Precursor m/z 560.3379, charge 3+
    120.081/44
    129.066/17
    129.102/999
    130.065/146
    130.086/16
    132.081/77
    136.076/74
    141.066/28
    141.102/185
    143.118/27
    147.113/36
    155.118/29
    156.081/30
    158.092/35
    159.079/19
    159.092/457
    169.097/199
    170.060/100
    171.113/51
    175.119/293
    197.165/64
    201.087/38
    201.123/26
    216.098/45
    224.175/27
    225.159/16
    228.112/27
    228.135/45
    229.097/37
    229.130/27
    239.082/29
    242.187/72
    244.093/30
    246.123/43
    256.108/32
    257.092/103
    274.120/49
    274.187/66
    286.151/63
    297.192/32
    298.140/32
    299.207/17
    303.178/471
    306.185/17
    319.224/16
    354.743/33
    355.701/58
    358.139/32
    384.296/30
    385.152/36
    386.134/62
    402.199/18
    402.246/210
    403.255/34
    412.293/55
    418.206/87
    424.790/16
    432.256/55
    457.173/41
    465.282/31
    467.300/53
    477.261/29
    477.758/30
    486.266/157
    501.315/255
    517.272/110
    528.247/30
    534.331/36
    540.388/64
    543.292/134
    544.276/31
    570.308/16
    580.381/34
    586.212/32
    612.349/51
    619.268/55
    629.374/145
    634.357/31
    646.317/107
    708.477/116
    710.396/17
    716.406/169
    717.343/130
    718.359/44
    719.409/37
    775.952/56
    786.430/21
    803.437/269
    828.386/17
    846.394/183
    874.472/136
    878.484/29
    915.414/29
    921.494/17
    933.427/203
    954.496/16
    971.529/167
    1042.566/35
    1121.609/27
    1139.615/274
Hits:
#1 KLGLKPAPASSQVVQR [0.99]
Molecular formula: C74H131N23O21
Share of listed intensity explained: 47%
Backbone bonds with an ion: 15 of 15
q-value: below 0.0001
Protein match: Adenylosuccinate lyase (purB, Q1DAL5)
Residues whose order the peaks leave open: none
Ions assigned: 141.102 [b3-H2O^2]; 143.118 [internal-LG-CO]; 158.092 [y1-NH3]; 169.097 [internal-PA]; 171.113 [internal-LG]; 175.119 [y1]; 216.098 [internal-SQ]; 224.175 [b2-H2O]; 225.159 [b2-NH3]; 228.135 [internal-QV]; 242.187 [b2]; 286.151 [y2-NH3]; 297.192 [internal-KPA]; 299.207 [b3]; 303.178 [y2]; 319.224 [b6^2]; 354.743 [b7^2]; 384.296 [a4]; 402.199 [internal-SSQV]; 402.246 [y3]; 412.293 [b4]; 477.261 [y9-H2O^2]; 477.758 [y9-NH3^2]; 486.266 [y9^2]; 501.315 [y4]; 540.388 [b5]; 570.308 [y11^2]; 612.349 [y5-NH3]; 629.374 [y5]; 634.357 [y12^2]; 708.477 [b7]; 716.406 [y6]; 719.409 [y14^2]; 775.952 [y15^2]; 803.437 [y7]; 874.472 [y8]; 954.496 [y9-NH3]; 971.529 [y9]; 1042.566 [y10]; 1121.609 [y11-H2O]; 1139.615 [y11]
Probably co-isolated: WSEAEVDQR (2+, m/z 560.26): 274.120 [b2]; 418.206 [y3]; 517.272 [y4]; 646.317 [y5]; 846.394 [y7]; 933.427 [y8]

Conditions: The origin of the sample is Myxococcus xanthus DK 1622. Conditions of this sample: strain: DK1622 derivative. Digestion protease: trypsin. Run on Q Exactive.